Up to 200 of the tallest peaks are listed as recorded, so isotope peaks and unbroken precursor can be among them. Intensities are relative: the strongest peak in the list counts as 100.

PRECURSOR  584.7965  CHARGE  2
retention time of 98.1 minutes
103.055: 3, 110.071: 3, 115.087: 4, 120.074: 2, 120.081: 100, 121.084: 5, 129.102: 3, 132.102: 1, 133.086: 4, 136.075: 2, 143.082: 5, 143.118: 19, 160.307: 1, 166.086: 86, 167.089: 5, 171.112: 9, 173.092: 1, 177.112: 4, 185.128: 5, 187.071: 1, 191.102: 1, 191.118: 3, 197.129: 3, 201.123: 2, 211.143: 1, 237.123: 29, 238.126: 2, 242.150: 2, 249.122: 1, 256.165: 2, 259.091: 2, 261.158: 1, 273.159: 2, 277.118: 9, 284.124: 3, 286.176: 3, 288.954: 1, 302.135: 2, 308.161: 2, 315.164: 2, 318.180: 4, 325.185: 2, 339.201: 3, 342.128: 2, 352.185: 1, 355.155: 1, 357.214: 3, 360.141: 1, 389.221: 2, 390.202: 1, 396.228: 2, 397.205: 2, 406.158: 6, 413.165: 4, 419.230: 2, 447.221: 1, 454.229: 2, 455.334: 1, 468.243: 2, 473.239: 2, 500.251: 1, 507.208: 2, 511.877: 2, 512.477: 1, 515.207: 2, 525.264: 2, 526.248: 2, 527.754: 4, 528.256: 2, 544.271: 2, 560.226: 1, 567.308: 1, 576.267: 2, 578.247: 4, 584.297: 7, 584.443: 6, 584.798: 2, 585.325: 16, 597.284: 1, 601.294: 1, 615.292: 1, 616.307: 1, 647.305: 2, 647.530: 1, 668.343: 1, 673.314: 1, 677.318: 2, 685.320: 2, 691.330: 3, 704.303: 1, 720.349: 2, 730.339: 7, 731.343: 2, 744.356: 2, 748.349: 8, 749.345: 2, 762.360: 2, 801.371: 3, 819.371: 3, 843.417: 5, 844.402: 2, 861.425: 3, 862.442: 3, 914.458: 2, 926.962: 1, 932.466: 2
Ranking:
1. GLFEETALAAF - 99%
Modified residues: none | Calculated mass: 1167.5812 Da | Bond coverage: 9 of 10 | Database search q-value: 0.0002 | Order taken from the database: G1-L2
Marked peaks: 166.086 [y1+]; 237.123 [y2+]; 308.161 [y3+]; 171.112 [b2+]; 318.180 [b3+]; 447.221 [b4+]; 576.267 [b5+]; 677.318 [b6+]; 748.349 [b7+]; 861.425 [b8+]; 932.466 [b9+]; 730.339 [b7-H2O+]; 843.417 [b8-H2O+]; 914.458 [b9-H2O+]; 143.118 [a2+]; 419.230 [a4+]; 584.798 [precursor++]; 115.087 [int AA-CO]; 143.082 [int AA]; 173.092 [int TA]; 185.128 [int AL]; 249.122 [int FE-CO]; 256.165 [int ALA]; 259.091 [int EE]; 261.158 [int LF]; 277.118 [int FE]; 284.124 [int ETA-H2O]; 286.176 [int TAL]; 302.135 [int ETA]; 342.128 [int EET-H2O]; 357.214 [int TALA]; 360.141 [int EET]; 390.202 [int LFE]; 406.158 [int FEE]; 507.208 [int FEET]; 120.081 [immonium F]; 121.084 [immonium F isotope]; 167.089 [y1+ isotope]; 238.126 [y2+ isotope]; 731.343 [b7-H2O+ isotope]; 749.345 [b7+ isotope]

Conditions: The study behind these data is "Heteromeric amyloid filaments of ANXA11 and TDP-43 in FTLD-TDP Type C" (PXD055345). Source organism: Homo sapiens. The sample: material: prefrontal cortex, sarkosyl-insoluble filament extract; clinical group: FTLD-TDP type C; extract: sarkosyl-insoluble, chymotrypsin digest; fraction: 4. Protease: chymotrypsin. The peptide ions were fragmented by HCD; the mass spectrometer was Q Exactive Plus.